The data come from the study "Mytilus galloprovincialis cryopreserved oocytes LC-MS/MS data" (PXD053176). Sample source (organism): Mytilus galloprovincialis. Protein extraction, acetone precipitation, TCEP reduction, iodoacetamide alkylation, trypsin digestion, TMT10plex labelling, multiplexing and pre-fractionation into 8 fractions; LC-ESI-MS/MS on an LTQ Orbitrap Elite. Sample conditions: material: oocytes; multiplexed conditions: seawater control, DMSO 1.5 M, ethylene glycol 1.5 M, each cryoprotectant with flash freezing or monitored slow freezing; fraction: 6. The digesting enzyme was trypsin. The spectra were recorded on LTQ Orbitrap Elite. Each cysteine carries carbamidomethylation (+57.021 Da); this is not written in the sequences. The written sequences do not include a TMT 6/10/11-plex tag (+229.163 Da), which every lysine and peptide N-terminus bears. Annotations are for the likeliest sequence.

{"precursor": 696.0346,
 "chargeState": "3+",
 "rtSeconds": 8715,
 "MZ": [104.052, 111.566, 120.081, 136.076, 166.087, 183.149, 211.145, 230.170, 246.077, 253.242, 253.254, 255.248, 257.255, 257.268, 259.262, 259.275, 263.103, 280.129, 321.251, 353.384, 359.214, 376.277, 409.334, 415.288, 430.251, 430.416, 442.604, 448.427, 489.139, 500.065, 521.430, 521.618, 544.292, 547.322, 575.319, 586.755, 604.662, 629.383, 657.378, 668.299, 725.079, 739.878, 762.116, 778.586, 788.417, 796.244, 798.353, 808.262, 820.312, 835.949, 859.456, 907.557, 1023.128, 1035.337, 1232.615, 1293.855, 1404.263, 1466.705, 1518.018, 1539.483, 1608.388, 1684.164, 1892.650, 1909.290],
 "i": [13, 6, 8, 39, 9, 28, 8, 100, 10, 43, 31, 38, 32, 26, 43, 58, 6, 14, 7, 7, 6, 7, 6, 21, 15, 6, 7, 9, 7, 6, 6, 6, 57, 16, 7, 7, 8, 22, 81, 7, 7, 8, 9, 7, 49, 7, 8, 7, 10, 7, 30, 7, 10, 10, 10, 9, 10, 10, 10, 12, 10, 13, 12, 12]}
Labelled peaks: 104.052 -> immonium M | 120.081 -> immonium F | 136.076 -> immonium Y | 166.087 -> y1 | 230.170 -> intact tag | 263.103 -> y2-NH3 | 280.129 -> y2 | 359.214 -> b1 | 430.251 -> b2 | 544.292 -> b3 | 575.319 -> int(CGK) | 629.383 -> a4 | 657.378 -> b4 | 788.417 -> b5 | 859.456 -> b6
First choice: EANLMAYCGKPINF [99%]
Molecular formula: C88[13C]8H150N20[15N]2O25S2; Error: +1.3 ppm; Share of listed intensity explained: 41%; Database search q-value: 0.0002; Order not fixed by the main ion series: Y7-I12